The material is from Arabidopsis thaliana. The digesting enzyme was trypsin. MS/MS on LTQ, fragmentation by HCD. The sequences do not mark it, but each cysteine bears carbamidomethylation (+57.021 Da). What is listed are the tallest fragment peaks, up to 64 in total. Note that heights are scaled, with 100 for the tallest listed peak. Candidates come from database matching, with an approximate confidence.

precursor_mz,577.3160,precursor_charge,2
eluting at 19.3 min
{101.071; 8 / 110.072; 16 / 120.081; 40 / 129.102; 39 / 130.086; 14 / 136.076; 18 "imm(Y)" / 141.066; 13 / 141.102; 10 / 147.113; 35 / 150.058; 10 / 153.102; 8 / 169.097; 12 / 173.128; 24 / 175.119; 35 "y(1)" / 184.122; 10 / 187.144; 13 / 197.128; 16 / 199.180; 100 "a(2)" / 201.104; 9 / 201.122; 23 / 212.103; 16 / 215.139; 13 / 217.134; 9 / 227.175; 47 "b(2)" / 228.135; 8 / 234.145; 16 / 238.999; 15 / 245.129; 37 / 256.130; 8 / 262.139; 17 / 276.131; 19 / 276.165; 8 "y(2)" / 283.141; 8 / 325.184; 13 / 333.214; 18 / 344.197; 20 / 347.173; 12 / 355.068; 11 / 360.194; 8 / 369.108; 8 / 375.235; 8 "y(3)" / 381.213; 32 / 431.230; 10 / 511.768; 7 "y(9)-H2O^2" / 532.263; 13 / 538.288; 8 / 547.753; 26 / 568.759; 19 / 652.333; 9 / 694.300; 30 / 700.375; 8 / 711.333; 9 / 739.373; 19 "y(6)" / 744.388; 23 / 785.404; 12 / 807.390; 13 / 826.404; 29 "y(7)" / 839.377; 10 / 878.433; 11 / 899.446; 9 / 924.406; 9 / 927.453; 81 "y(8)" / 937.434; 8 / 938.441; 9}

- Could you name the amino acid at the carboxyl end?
  Arginine (R)

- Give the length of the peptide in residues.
  10 residues in total.

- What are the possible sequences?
  LLTSSNYVTR
Match probability: 99%

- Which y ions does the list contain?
  y1, y2, y3, y6, y7 and y8.